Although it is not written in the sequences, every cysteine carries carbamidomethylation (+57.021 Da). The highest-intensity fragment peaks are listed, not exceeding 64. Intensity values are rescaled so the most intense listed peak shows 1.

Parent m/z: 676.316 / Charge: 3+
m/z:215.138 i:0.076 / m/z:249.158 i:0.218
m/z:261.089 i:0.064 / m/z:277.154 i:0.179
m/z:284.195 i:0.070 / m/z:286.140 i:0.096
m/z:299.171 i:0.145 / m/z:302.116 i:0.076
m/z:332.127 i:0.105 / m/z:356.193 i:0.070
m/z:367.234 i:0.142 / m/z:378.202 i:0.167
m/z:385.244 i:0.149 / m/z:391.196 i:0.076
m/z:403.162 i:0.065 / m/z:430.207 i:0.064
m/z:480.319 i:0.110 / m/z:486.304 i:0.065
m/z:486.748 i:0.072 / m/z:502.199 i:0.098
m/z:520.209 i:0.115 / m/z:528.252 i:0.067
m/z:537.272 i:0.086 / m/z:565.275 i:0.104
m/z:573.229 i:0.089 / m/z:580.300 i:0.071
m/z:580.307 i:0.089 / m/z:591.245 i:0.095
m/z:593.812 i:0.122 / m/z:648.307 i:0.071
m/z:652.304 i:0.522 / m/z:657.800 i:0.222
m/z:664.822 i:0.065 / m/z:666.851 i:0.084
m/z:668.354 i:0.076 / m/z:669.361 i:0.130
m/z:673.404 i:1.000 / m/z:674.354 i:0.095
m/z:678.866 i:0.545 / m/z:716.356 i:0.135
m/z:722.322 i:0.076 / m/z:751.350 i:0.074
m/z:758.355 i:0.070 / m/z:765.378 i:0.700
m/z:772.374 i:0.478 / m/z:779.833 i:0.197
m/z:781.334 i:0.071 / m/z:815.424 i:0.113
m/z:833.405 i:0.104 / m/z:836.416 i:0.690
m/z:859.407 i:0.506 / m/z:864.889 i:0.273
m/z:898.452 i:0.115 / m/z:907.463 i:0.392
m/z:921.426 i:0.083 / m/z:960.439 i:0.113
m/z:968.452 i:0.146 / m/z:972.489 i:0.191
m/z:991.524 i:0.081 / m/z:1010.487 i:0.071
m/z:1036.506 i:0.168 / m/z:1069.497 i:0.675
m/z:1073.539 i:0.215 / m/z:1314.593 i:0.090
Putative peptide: NALGIDEPDAAAMHM[Oxidation]EIGR (confidence 0.75) or NALGIDEPDAAAM[Oxidation]HMEIGR (confidence 0.15)
Ion assignments (best match):
y6	758.355
y8 +AM	960.439
y12	1314.593
y12²⁺	657.800
y13²⁺ +E	722.322
y14²⁺ +D	779.833
y16²⁺ +GI	864.889
y17²⁺ +L	921.426
b3 +NAL	299.171
b4 +G	356.193

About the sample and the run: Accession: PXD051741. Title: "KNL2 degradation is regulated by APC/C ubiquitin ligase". The sample is from Arabidopsis thaliana. Recorded for this sample: extract: IgG bead affinity purification, in-gel tryptic digest. Digestion: trypsin. Acquisition was done on maXis.